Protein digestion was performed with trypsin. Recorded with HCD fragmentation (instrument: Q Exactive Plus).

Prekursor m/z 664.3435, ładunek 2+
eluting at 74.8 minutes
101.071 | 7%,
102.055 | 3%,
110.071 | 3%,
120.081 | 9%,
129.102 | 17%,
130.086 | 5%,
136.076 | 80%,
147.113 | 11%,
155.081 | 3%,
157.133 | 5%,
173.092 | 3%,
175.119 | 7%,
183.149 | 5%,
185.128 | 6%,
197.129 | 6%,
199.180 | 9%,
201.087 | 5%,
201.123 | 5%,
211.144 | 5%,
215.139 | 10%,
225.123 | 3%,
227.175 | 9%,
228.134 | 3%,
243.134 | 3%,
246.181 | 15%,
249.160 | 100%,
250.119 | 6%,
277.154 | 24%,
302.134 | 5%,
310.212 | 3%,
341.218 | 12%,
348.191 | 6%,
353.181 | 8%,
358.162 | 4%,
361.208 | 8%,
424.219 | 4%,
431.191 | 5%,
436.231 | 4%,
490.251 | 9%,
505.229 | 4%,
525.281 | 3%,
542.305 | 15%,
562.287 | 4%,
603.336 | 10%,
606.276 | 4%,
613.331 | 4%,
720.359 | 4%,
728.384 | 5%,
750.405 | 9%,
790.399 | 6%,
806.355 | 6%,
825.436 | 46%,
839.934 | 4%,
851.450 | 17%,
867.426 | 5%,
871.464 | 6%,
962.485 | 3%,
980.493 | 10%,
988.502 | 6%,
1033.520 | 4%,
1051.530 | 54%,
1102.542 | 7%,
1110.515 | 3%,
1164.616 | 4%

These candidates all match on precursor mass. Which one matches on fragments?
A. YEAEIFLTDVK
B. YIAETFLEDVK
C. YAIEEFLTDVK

Pick B, YIAETFLEDVK. The b and y ions that match come to 5 for A, 12 for B and 8 for C.

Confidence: firm
Ion assignments:
102.055,imm E
120.081,imm F
129.102,y1-18
130.086,y1-17
136.076,imm Y
147.113,y1
157.133,internal IA-28
173.092,internal AE-28
185.128,internal IA
201.087,internal AE
215.139,internal LE-28
225.123,internal LE-18
243.134,internal LE
246.181,y2
249.160,a2
277.154,b2
302.134,internal AET
348.191,b3
358.162,internal LED
361.208,y3
490.251,y4
505.229,internal FLED
603.336,y5
750.405,y6
851.450,y7
962.485,y8-18
980.493,y8
1033.520,y9-18
1051.530,y9
1164.616,y10